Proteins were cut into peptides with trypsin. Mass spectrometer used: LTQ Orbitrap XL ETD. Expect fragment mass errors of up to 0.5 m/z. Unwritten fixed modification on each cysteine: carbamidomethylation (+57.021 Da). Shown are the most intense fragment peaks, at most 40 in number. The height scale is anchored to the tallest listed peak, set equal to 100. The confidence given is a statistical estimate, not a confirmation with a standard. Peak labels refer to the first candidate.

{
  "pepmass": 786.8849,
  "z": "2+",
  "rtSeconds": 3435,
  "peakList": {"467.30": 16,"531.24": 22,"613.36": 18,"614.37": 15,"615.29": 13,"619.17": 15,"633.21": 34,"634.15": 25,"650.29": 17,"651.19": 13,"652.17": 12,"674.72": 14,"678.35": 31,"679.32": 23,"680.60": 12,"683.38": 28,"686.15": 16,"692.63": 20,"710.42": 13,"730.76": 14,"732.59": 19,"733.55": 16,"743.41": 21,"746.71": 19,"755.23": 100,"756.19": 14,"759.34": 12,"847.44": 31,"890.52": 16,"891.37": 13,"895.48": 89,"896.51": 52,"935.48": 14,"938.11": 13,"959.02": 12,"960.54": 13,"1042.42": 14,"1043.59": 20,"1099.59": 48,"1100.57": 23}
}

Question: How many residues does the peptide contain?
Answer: The peptide is 13 residues long.

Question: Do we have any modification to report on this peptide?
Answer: Yes, modified as follows: acetylation on the N-terminus and oxidation on M1.

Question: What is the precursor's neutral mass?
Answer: By the relation M = (m/z − 1.00728) × 2, M is 1571.755 Da.

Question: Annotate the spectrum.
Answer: b4 = 531.24, a5 = 650.29, b5 = 678.35, y6 = 683.38, y12^2 = 692.63, y8 = 895.48, y8 13C = 896.51, y10 = 1099.59, y10 13C = 1100.57

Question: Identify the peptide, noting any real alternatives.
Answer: {"(ac)-M(ox)FHGFPDVQIAPR": "99%"}

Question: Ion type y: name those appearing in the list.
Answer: y6, y8, y10 and y12.

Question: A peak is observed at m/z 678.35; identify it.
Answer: m/z 678.35 is identified as b5, representing the first 5 residues (MFHGF), charge 1+.